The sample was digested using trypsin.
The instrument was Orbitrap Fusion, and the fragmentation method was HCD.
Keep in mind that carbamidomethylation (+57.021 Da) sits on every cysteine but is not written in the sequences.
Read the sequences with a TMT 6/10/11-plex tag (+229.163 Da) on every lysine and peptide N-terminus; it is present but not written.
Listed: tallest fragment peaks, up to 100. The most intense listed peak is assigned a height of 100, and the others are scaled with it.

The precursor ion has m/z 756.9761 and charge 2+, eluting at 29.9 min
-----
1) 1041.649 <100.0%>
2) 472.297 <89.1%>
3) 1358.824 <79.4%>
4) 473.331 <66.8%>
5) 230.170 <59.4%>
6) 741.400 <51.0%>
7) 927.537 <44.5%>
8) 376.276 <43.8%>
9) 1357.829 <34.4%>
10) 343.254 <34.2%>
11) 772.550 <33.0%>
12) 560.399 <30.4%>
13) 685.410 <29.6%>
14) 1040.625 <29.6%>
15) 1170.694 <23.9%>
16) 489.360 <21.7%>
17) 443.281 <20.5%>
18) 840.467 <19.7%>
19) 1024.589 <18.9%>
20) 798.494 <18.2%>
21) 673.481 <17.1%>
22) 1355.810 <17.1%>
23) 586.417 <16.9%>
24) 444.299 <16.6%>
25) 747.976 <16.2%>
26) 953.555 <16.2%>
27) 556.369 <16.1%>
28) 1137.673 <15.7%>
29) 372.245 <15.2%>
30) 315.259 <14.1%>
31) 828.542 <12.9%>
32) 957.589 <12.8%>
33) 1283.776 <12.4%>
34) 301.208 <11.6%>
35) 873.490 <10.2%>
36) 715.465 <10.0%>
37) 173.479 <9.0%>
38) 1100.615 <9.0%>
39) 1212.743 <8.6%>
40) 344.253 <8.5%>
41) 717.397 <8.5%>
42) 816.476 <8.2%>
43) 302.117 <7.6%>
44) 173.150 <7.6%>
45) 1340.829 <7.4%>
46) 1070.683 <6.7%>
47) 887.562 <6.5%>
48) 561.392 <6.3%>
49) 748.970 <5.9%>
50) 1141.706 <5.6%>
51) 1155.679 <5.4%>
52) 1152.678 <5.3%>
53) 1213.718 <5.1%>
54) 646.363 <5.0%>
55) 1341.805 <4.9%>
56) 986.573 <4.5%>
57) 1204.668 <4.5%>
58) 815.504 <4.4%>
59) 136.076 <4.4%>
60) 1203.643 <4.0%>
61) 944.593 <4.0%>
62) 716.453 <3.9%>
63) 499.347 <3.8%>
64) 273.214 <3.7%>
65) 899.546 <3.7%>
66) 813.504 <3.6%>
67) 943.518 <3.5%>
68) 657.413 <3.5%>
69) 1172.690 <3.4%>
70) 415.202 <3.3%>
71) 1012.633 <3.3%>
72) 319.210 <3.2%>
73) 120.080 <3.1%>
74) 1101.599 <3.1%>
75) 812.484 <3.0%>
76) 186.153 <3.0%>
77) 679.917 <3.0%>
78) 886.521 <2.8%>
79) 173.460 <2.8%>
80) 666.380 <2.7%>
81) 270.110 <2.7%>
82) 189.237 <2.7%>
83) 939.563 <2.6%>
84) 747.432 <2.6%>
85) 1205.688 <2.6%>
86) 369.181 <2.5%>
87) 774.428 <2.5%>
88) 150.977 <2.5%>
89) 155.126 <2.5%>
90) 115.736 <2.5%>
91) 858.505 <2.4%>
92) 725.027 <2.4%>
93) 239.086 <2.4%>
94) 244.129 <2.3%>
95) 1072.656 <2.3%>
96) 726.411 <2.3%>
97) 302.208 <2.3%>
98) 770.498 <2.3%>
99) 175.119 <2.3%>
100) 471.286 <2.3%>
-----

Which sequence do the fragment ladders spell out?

Since the precursor at m/z 756.9761 has charge 2+, its neutral mass is 1511.938 Da.

Stepping through the y ions from the C-terminus, beginning from water plus a proton (19.018):
y1 376.276: +357.258 = K(+229.16)
y2 489.360: +113.084 = L/I
y3 560.399: +71.039 = A
y4 673.481: +113.082 = L/I
y5 772.550: +99.069 = V
y7 944.593: +172.043 = maybe D + G; order not shown
y8 1041.649: +97.056 = P
y9 1170.694: +129.045 = E
From the last y ion to the intact peptide (MH+): 342.25 = L/I with the terminal +229.16

b ladder, starting at 1.007 for a proton, read from the N-terminus:
b1 343.254: +342.247 = L/I with the terminal +229.16
b2 472.297: +129.043 = E
b ion 741.400: +269.103 = a gap that this step does not resolve
b ion 840.467: +99.067 = V
b ion 953.555: +113.088 = L/I
b ion 1024.589: +71.034 = A
b ion 1137.673: +113.084 = L/I
End of the b ladder to MH+ - H2O: 357.26 = K(+229.16)

Sequence with mass gaps: LEP(172.043 Da)VLALK. Leu and Ile weigh the same, so both are written L.

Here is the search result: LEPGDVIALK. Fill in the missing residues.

172.043 = GD (calculated 172.048)
Total: 1511.933 Da calculated, 1511.938 Da from the precursor.

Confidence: secure
Peak assignments:
230.170 cleaved tag
270.110 internal PGD
315.259 a1
343.254 b1
376.276 y1
472.297 b2
489.360 y2
560.399 y3
673.481 y4
741.400 b5
747.976 prec-H2O++
772.550 y5
840.467 b6
944.593 y7
953.555 b7
1024.589 b8
1041.649 y8
1137.673 b9
1152.678 y9-H2O
1170.694 y9